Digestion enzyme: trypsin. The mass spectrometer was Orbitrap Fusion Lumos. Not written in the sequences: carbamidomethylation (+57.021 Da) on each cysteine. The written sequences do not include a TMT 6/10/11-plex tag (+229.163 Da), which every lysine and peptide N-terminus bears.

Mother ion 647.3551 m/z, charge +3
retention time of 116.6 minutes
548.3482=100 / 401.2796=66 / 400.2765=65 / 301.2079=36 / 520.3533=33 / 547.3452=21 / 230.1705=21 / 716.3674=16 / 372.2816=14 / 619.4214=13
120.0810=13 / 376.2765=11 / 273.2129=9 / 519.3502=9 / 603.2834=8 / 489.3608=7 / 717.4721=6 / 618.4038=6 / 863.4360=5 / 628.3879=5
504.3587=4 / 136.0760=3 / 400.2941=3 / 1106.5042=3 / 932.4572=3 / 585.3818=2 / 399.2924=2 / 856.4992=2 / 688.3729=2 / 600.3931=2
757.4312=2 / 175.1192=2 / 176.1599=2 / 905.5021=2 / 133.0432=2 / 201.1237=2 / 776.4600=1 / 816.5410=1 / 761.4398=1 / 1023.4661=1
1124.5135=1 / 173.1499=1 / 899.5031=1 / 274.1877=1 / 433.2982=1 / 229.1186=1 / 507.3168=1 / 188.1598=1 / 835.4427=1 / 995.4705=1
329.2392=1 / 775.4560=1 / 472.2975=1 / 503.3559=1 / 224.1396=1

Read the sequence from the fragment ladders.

Neutral mass 1939.043 Da (precursor m/z 647.3551, 3+).

y series, C-terminal end first, starting from the mass of water plus a proton (19.018):
y1 376.2765: +357.2587 = K(+229.16)
y2 489.3608: +113.0843 = L/I
y3 618.4038: +129.0430 = E
y4 717.4721: +99.0683 = V
y5 816.5410: +99.0689 = V
Step from the final y ion to the whole peptide (MH+): 1123.51 = a stretch of undetermined residues

b ions, from the N-terminus, starting at a proton (1.007):
b 603.2834: +602.2761 = a stretch of undetermined residues
b 716.3674: +113.0840 = L/I
b 863.4360: +147.0686 = F
b 1023.4661: +160.0301 = C(+57.02)
b 1124.5135: +101.0474 = T

These singly charged ions give only part of the sequence: [gap 602.2761]LFCTVVELK. L is written for L/I.

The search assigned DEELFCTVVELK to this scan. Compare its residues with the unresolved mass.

(tmt)-DEE accounts for the 602.2761 gap (calc. 602.275).
Peptide mass: 1939.038 Da (calculated).

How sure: confident
Identified fragments: 230.17: tag ion, 716.37: b4, 120.08: imm F, 376.28: y1, 603.28: b3, 489.36: y2, 717.47: y4, 618.40: y3, 863.44: b5, 1106.50: b7-H2O, 688.37: a4, 600.39: y3-H2O, 133.04: imm C(cam), 816.54: y5, 1023.47: b6, 1124.51: b7, 835.44: a5, 995.47: a6